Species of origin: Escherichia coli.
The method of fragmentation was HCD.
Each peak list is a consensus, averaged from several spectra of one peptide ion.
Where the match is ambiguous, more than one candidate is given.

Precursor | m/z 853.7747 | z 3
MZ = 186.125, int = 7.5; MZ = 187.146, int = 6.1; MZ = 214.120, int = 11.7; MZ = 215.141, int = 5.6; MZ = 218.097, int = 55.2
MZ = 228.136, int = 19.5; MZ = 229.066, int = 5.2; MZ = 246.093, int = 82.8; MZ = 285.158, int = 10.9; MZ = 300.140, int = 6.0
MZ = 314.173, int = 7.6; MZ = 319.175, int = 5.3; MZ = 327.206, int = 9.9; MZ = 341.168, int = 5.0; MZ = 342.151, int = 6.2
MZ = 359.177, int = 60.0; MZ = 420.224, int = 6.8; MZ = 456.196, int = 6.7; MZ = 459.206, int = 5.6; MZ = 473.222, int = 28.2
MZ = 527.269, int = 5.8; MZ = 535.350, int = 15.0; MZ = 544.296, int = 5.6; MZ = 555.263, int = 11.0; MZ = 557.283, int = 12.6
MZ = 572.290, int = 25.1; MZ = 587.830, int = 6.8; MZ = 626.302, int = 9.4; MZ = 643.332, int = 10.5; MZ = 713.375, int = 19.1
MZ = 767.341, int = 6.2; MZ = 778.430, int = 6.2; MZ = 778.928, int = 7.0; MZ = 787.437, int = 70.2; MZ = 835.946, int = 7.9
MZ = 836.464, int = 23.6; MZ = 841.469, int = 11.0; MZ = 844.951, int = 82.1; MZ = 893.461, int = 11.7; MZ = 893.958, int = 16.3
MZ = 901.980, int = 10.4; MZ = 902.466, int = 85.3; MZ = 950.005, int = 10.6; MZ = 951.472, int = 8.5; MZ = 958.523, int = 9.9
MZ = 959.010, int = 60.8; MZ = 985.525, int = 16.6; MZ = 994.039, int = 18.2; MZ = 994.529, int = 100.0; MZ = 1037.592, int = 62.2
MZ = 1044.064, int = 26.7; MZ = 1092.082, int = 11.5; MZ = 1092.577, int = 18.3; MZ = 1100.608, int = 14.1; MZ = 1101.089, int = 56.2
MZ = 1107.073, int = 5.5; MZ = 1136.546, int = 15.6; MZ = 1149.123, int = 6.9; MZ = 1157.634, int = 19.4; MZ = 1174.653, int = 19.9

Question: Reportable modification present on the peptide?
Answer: Yes. Mods: deamidation on N8 and deamidation on N9.

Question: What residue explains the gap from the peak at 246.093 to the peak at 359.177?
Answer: The gap is 113.084, which matches leucine or isoleucine (L/I), residue mass 113.084.

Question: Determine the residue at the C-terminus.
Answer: Arginine, symbol R.

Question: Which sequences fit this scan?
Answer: {"NMINVALN[Deamidated]N[Deamidated]GTLQHPVKGVHTGSR": "99%"}

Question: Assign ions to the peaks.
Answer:
319.18	y3
420.22	y4
557.28	y5
713.38	y7
841.47	y8
1037.59	y10
1174.65	y11
587.83	y11 2+
787.44	y15 2+
844.95	y16 2+
902.47	y17 2+
959.01	y18 2+
994.53	y19 2+
1044.06	y20 2+
1101.09	y21 2+
1157.63	y22 2+
246.09	b2
359.18	b3
473.22	b4
572.29	b5
643.33	b6
778.43	y15-H2O 2+
778.93	y15-NH3 2+
835.95	y16-H2O 2+
893.46	y17-H2O 2+
893.96	y17-NH3 2+
950.01	y18-H2O 2+
985.53	y19-H2O 2+
1092.08	y21-H2O 2+
1092.58	y21-NH3 2+
1149.12	y22-NH3 2+
229.07	b2-NH3
341.17	b3-H2O
342.15	b3-NH3
456.20	b4-NH3
555.26	b5-NH3
626.30	b6-NH3
218.10	a2
544.30	a5
186.13	internal KG
187.15	internal TL-CO
214.12	internal NV
215.14	internal TL
228.14	internal IN
285.16	internal NVA
327.21	internal INV

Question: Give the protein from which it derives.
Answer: Small ribosomal subunit protein uS5 (rpsE, P0A7W1), residues 70 to 93.

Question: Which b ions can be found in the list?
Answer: b2, b3, b4, b5 and b6.

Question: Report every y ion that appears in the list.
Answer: y3, y4, y5, y7, y8, y10, y11, y15, y16, y17, y18, y19, y20, y21 and y22.

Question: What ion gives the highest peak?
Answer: m/z 994.529 is identified as y19 2+, representing the last 19 residues (ALNNGTLQHPVKGVHTGSR), charge 2+.